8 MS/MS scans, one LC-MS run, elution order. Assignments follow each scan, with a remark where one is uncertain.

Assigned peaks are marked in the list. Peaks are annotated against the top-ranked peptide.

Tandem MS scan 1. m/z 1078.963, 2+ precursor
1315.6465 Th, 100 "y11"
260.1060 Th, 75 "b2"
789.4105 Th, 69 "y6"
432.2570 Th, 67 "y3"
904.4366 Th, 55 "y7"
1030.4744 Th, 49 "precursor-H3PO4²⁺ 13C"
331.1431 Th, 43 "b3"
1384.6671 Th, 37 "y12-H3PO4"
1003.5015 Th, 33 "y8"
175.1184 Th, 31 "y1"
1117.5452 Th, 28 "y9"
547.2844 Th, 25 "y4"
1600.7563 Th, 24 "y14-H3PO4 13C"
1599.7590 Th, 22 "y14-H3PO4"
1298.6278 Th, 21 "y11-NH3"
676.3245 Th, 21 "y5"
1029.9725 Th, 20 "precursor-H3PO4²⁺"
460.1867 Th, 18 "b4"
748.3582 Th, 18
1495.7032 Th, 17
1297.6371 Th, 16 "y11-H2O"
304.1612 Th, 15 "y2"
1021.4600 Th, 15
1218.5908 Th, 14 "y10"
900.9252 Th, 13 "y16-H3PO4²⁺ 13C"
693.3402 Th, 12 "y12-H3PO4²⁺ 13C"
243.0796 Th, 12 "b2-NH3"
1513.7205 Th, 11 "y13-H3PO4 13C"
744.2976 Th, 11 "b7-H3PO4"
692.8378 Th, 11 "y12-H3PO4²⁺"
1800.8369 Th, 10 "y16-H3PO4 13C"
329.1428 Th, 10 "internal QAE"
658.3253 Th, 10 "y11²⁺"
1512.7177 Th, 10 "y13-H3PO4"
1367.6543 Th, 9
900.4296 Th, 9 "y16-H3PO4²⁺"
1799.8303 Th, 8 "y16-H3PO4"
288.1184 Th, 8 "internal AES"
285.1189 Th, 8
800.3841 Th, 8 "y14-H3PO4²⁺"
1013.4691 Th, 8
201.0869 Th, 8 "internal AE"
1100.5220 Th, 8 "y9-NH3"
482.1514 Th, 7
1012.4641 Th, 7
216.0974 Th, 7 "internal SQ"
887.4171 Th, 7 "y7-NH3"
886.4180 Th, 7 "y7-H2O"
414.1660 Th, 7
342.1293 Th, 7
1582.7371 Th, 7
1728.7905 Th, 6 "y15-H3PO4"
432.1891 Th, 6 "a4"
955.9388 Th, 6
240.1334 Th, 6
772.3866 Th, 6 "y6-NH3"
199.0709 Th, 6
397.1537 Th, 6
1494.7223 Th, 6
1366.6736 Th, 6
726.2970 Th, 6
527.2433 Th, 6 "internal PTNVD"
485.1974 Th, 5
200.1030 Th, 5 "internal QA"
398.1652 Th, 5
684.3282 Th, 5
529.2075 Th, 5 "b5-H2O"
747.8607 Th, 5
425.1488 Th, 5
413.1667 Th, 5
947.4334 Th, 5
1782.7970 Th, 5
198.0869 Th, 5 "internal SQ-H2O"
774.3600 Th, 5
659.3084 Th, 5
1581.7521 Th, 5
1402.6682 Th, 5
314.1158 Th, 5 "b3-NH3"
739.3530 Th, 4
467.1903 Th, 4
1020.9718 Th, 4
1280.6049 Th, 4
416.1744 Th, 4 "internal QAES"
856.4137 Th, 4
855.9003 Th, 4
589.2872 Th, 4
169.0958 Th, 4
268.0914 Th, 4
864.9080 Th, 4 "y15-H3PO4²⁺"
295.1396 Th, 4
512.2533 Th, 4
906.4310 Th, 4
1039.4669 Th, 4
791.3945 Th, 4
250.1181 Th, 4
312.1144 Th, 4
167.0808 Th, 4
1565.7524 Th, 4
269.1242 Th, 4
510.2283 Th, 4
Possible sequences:
1) MQAESQS[Phospho]PTNVDLEDKER	confident, 98%
Explained intensity: 78% | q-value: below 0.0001 | Precursor neutral mass: 2155.911 Da

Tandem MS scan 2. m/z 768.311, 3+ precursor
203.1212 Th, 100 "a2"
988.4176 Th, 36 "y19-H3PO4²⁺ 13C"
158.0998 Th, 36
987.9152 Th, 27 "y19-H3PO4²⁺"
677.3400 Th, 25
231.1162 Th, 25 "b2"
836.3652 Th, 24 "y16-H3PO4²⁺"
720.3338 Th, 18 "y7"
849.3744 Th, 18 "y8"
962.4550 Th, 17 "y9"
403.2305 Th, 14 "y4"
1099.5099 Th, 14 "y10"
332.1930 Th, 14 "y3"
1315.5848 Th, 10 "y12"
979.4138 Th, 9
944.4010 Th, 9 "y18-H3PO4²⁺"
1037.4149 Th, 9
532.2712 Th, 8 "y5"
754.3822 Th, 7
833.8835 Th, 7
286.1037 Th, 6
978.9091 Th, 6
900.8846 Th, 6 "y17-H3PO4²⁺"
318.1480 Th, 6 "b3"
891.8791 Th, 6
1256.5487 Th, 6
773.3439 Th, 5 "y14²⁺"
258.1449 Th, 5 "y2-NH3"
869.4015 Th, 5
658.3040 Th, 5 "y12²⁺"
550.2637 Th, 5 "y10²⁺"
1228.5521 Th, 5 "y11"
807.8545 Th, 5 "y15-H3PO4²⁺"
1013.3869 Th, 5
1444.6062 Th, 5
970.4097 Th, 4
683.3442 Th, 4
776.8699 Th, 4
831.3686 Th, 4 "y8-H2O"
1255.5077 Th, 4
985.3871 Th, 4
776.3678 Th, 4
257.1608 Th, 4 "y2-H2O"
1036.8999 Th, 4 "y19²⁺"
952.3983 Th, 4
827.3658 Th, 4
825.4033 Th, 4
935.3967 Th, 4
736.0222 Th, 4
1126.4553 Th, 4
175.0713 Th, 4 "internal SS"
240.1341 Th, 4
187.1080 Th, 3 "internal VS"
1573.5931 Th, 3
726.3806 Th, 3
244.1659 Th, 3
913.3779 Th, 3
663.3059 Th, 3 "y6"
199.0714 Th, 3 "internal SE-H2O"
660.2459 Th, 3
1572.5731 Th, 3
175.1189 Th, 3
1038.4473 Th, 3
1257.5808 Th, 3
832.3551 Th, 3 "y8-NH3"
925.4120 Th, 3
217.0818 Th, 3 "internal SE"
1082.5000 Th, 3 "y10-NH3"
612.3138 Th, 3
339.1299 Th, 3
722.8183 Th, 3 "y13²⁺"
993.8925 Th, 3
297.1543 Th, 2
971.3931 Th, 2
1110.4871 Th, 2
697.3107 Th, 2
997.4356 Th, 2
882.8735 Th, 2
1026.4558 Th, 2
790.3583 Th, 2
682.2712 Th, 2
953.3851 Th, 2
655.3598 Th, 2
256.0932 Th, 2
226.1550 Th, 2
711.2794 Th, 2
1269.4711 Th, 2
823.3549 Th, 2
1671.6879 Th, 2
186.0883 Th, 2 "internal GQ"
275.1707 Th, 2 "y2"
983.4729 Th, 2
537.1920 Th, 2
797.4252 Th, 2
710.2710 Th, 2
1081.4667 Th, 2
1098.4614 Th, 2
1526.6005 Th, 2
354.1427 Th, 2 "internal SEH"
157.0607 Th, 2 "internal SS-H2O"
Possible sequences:
1) MVSSEGS[Phospho]TESEHLEGMEAGQK	probable, 95%
Explained intensity: 61% | Precursor neutral mass: 2301.911 Da

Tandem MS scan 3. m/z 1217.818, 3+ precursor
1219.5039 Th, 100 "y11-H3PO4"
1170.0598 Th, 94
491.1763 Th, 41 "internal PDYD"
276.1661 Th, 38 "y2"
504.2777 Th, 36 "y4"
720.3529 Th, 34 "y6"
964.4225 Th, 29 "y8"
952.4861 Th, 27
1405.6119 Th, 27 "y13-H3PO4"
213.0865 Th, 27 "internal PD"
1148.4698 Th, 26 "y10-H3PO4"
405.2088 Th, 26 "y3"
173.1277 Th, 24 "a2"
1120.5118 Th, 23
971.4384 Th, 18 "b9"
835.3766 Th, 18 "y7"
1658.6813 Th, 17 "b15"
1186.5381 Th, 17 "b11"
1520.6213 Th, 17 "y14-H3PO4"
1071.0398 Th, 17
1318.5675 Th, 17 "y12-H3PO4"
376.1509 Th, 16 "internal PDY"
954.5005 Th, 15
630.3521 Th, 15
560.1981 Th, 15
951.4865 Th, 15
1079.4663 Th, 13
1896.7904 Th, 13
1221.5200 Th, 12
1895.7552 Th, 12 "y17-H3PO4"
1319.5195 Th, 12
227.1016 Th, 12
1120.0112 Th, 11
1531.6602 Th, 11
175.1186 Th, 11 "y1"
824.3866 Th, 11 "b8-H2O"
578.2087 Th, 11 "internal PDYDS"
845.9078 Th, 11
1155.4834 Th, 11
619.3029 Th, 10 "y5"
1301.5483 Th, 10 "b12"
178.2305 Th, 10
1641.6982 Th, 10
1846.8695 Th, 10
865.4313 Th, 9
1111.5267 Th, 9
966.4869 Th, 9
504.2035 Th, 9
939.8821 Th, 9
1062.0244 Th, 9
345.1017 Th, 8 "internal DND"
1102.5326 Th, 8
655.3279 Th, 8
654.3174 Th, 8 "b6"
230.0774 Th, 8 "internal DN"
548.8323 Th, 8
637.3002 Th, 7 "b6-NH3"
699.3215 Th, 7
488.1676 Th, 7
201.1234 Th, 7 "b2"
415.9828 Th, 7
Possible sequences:
1) TVSTQHSTESQDNDQPDYDSVAS[Phospho]DEDTDVETR	confident, 99%
Explained intensity: 58% | Precursor neutral mass: 3650.432 Da

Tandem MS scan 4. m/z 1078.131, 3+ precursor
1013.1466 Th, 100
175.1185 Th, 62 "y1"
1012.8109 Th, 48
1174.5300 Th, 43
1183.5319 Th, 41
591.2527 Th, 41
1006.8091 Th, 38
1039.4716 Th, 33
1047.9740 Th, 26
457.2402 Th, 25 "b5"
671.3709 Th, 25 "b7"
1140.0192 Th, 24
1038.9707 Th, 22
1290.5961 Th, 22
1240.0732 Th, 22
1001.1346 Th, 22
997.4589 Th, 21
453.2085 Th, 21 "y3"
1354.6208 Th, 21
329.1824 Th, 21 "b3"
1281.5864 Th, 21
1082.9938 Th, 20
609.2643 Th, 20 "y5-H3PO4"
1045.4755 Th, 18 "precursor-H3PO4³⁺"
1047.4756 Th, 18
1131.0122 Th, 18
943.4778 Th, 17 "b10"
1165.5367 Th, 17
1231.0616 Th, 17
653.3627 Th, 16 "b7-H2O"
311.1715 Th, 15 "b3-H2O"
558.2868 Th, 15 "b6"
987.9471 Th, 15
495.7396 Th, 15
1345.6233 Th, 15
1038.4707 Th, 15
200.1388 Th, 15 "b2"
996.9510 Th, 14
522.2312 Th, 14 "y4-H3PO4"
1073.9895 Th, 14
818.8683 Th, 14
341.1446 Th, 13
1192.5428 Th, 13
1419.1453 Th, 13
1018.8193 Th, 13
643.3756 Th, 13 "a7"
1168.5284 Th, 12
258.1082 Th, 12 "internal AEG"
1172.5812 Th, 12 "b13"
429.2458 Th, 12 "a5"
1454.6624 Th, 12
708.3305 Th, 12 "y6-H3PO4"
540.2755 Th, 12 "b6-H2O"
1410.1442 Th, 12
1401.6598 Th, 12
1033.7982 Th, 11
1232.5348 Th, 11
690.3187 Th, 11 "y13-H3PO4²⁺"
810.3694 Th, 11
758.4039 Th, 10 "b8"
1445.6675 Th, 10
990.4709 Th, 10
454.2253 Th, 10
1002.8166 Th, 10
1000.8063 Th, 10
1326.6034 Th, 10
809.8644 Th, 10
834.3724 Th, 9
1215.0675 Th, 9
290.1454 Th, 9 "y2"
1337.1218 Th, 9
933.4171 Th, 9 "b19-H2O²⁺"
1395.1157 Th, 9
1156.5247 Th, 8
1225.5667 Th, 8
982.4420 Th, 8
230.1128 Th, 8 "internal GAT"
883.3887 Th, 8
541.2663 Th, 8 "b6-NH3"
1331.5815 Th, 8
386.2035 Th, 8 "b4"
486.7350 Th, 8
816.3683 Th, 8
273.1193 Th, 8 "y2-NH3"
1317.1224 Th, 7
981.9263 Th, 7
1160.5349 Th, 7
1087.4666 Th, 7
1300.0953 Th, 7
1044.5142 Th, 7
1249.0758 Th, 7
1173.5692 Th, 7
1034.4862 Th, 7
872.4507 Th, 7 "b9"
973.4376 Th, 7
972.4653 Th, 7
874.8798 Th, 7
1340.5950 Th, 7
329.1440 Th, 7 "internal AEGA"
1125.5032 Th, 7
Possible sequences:
1) KAEGATLSNATGAVESTS[Phospho]QAGDRGSVSS[Phospho]YDR	unlikely, 35%
2) KAEGATLSNATGAVES[Phospho]TSQAGDRGSVSS[Phospho]YDR	unlikely, 25%
3) KAEGATLSNATGAVESTSQAGDRGS[Phospho]VSS[Phospho]YDR	unlikely, 15%
4) KAEGATLSNATGAVEST[Phospho]SQAGDRGSVSS[Phospho]YDR	unlikely, 10%
Localization is not certain.
Precursor neutral mass: 3231.371 Da

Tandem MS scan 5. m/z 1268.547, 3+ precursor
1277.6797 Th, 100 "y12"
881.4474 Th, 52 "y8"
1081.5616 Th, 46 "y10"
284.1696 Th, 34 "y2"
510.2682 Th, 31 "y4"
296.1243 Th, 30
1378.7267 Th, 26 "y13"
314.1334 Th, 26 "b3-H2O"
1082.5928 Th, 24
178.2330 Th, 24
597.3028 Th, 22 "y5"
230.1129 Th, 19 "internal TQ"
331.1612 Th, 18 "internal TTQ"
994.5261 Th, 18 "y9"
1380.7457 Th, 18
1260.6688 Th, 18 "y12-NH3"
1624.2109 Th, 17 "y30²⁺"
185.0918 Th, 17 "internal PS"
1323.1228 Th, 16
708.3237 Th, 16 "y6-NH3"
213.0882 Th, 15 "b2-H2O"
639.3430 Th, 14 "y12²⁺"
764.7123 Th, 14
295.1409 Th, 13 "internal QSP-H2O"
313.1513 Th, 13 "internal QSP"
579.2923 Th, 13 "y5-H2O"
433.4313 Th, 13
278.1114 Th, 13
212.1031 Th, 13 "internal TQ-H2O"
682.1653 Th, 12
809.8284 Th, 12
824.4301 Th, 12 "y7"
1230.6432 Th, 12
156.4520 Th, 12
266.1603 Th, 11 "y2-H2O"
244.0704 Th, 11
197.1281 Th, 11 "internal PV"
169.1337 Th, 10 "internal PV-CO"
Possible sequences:
1) ETTQPETC[Carbamidomethyl]DGHGC[Carbamidomethyl]ETVS[Phospho]PSNSATPVSLGVQSPEHK	possible, 40%
2) ETTQPETC[Carbamidomethyl]DGHGC[Carbamidomethyl]ETVSPS[Phospho]NSATPVSLGVQSPEHK	unlikely, 10%
3) ETTQPETC[Carbamidomethyl]DGHGC[Carbamidomethyl]ETVSPSNS[Phospho]ATPVSLGVQSPEHK	unlikely, 10%
4) ETTQPETC[Carbamidomethyl]DGHGC[Carbamidomethyl]ET[Phospho]VSPSNSATPVSLGVQSPEHK	unlikely, 5%
Localization is not certain.
Precursor neutral mass: 3802.619 Da

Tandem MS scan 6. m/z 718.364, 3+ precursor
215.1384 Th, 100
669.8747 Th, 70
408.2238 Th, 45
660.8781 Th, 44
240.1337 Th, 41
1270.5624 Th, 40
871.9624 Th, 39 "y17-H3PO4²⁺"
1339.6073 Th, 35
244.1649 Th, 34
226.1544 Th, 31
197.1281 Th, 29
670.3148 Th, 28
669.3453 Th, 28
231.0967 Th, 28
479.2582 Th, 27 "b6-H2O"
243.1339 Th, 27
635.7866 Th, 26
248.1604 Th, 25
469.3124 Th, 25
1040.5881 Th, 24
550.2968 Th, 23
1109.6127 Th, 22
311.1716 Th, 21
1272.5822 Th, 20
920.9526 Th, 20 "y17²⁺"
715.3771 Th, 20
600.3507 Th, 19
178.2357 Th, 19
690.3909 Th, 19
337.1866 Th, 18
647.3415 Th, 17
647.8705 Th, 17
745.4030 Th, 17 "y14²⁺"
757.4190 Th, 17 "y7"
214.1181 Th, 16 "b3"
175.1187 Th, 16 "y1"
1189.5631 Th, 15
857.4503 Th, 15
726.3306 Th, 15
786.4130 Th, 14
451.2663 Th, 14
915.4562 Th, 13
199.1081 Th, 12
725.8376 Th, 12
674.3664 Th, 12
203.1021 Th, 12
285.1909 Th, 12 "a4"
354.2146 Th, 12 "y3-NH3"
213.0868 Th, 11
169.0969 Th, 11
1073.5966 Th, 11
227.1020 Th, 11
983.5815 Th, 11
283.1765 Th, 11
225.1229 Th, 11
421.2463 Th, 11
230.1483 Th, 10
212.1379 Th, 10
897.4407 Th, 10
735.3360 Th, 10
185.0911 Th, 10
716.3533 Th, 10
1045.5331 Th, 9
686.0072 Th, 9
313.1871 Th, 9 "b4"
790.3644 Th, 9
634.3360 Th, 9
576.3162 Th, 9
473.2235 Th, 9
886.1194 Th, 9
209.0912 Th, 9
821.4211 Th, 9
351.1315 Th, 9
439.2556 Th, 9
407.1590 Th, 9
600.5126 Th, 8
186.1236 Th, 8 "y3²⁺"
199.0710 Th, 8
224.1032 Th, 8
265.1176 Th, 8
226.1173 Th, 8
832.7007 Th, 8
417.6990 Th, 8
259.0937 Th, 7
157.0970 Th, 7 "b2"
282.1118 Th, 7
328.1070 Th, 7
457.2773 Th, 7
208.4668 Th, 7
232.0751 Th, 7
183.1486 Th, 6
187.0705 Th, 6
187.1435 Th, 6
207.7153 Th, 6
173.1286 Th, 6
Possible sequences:
1) GVGVPSS[Phospho]PVRAPPDSPTTPVR	likely, 75%
2) GVGVPS[Phospho]SPVRAPPDSPTTPVR	unlikely, 15%
Localization is not certain.
Precursor neutral mass: 2152.070 Da

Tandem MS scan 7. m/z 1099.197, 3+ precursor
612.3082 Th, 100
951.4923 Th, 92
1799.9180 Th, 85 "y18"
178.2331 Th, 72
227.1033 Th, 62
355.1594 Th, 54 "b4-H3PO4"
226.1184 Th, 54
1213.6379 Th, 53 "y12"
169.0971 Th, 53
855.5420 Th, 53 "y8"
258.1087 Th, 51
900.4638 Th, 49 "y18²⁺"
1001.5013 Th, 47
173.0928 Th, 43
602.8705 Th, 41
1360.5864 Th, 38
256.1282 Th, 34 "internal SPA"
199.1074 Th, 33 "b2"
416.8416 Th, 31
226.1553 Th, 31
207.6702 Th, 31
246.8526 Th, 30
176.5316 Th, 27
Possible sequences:
1) TPSS[Phospho]PSKSPASFEIPASTTEADGDGLNKPAKK	unlikely, 30%
2) TPSSPSKS[Phospho]PASFEIPASTTEADGDGLNKPAKK	unlikely, 15%
3) TPS[Phospho]SPSKSPASFEIPASTTEADGDGLNKPAKK	unlikely, 10%
Localization is not certain.
Precursor neutral mass: 3294.569 Da

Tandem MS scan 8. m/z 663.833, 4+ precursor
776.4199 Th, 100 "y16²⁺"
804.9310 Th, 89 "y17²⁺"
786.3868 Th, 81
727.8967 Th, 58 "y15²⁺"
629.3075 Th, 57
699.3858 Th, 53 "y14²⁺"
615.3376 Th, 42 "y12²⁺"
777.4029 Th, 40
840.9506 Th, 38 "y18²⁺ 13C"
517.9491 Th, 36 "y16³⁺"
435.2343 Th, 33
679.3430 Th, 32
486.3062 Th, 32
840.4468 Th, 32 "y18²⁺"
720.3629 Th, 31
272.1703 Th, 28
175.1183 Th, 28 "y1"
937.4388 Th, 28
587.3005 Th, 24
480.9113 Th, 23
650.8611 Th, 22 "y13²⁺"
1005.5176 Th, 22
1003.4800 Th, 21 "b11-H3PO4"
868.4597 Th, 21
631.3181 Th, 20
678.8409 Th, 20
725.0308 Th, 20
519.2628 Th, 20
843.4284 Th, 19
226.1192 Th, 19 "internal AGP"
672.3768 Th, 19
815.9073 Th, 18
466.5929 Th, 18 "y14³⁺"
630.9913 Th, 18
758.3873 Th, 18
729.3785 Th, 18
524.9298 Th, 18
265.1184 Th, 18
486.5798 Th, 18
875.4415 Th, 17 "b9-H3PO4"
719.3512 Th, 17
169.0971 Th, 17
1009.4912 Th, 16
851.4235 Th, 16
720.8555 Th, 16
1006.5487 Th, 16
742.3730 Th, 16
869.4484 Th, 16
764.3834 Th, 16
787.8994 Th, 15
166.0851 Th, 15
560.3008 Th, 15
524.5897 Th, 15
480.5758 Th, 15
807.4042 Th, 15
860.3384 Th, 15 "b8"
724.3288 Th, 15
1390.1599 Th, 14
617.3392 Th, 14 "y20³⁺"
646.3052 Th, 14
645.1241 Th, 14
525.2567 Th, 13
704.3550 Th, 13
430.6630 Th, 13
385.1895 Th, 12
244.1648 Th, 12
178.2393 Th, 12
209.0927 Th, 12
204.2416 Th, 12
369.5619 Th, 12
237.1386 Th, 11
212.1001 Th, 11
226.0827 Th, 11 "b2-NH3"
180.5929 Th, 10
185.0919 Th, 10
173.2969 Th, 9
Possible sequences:
1) NQPS[Phospho]PQAGLAGPGPAGYGAARPTIPAR	probable, 90%
Explained intensity: 35% | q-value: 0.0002 | Precursor neutral mass: 2651.303 Da

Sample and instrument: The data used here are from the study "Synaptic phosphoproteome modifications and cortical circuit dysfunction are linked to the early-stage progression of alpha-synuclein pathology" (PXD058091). The sample originates from Mus musculus. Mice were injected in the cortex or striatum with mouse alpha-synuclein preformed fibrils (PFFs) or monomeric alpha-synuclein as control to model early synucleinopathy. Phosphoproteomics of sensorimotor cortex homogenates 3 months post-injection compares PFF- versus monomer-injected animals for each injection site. Sample details: strain: C57; material: sensorimotor cortex homogenate; treatment: alpha-synuclein preformed fibrils; time: 3 months post-injection; extract: phosphopeptide enrichment (PolyMAC). The digest was prepared with trypsin. Fragmentation was carried out by HCD, with Orbitrap Fusion Lumos as the instrument.